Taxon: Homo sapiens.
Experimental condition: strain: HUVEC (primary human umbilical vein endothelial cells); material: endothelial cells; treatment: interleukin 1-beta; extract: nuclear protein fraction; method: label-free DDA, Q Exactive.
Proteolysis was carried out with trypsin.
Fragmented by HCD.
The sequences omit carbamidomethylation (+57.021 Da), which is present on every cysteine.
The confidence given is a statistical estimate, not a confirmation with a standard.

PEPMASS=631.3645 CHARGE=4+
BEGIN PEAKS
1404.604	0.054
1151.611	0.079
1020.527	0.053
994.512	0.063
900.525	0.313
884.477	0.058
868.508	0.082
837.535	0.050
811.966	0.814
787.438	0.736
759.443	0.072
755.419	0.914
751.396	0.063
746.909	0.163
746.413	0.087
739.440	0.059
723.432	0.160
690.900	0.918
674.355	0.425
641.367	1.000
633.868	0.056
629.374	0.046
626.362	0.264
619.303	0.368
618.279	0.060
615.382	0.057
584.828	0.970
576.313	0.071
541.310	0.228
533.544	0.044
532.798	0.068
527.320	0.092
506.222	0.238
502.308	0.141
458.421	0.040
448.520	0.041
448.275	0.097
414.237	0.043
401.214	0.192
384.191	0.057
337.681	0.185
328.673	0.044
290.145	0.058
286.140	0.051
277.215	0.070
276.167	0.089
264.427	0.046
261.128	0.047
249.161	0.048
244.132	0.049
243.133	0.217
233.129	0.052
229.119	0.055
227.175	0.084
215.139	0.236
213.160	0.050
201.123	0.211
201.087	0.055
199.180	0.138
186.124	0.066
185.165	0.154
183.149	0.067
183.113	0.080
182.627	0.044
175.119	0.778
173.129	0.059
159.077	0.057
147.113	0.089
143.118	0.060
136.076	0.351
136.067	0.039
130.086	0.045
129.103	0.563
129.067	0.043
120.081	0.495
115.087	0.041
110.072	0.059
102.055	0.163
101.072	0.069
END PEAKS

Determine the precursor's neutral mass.
2521.429 Da, where the mass equals 4 times (m/z − 1.00728).

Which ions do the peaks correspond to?
175.119: y1 | 401.214: y3 | 626.362: y5 | 739.440: y6 | 448.275: y7^2 | 541.310: y9^2 | 584.828: y10^2 | 641.367: y11^2 | 690.900: y12^2 | 755.419: y13^2 | 811.966: y14^2 | 868.508: y15^2 | 286.140: b3 | 414.237: b4 | 527.320: b5 | 674.355: b6 | 337.681: b6^2 | 787.438: b7 | 900.525: b8 | 384.191: y3-NH3 | 532.798: y9-NH3^2 | 1151.611: y10-NH3 | 576.313: y10-NH3^2 | 746.413: y13-H2O^2 | 746.909: y13-NH3^2 | 328.673: b6-H2O^2 | 759.443: a7 | 173.129: internal IS-CO | 183.113: internal IS-H2O | 185.165: internal VI-CO | 199.180: internal LL-CO | 201.123: internal IS | 213.160: internal VI | 215.139: internal LE-CO | 227.175: internal LL | 229.119: internal EV | 243.133: internal LE | 261.128: internal LM(+15.99) | 502.308: internal LKLM(+15.99) | 102.055: imm E

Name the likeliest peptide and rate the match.
DGLKLM(+15.99)LLLEVISGERLPKPER - 99%

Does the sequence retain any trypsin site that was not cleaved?
Yes: after K4 and R16 (2 in all).